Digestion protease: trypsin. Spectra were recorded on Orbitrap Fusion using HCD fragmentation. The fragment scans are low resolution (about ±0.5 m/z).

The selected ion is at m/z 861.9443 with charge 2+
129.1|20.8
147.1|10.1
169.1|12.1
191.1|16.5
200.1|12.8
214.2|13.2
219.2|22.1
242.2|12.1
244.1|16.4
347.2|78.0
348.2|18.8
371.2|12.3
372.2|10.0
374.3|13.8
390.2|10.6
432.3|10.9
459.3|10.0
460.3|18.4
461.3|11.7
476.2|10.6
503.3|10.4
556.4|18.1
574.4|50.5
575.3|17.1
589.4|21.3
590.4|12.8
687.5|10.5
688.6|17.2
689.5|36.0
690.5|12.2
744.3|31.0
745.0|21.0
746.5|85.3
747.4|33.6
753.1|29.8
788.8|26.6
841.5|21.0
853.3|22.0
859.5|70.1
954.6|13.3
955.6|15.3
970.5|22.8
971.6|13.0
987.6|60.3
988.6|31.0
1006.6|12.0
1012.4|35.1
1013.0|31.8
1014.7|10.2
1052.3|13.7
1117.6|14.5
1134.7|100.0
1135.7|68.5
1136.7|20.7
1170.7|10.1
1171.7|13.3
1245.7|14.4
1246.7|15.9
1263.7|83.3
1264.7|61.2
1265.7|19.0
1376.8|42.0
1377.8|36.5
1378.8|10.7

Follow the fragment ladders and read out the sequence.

The precursor is at m/z 861.9443, its charge is 2+, and its neutral mass is 1721.874 Da.

y series read C-terminus first; origin at water plus a proton (19.018):
y1 147.1: +128.1 = K/Q
y3 374.3: +227.2 = a gap that could be A + R, or K/Q + V, or L/I + N
y4 503.3: +129.0 = E
y5 574.4: +71.1 = A
y6 689.5: +115.1 = D
y7 746.5: +57.0 = G
y8 859.5: +113.0 = L/I
y9 987.6: +128.1 = K/Q
y10 1134.7: +147.1 = F
y11 1263.7: +129.0 = E
y12 1376.8: +113.1 = L/I
What is left from the last y ion to MH+: 346.1 = unidentified residues

The b ions, taken from the N-terminus, build up from a proton (1.007):
b2 219.2: +218.2 = a gap that could be A + F, or A + M(+15.99), or C + D, or M + S
b3 347.2: +128.0 = K/Q
b4 460.3: +113.1 = L/I
b5 589.4: +129.1 = E

The steps fix [gap 218.2](K/Q)LEF(K/Q)LGDAE[gap 227.2](K/Q), where a mass stands for residues that they leave open. L stands for leucine or isoleucine, which have the same mass.

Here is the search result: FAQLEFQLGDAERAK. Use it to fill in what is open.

Gap 218.2 -> FA (218.106)
Gap 227.2 -> RA (227.138)
The whole peptide comes to 1721.874 Da, against 1721.874 measured.

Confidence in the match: very strong, 99%
Fragment annotation: 129.1 = y1-H2O, 147.1 = y1, 191.1 = a2, 200.1 = y2-H2O, 219.2 = b2, 347.2 = b3, 374.3 = y3, 432.3 = a4, 460.3 = b4, 503.3 = y4, 556.4 = y5-H2O, 574.4 = y5, 575.3 = y5 iso1, 589.4 = b5, 689.5 = y6, 690.5 = y6 iso1, 746.5 = y7, 747.4 = y7 iso1, 753.1 = y13++, 841.5 = y8-H2O, 853.3 = parent-H2O++, 859.5 = y8, 987.6 = y9, 988.6 = y9 iso1, 1006.6 = a9, 1117.6 = y10-NH3, 1134.7 = y10, 1135.7 = y10 iso1, 1245.7 = y11-H2O, 1246.7 = y11-NH3, 1263.7 = y11, 1264.7 = y11 iso1, 1376.8 = y12, 1377.8 = y12 iso1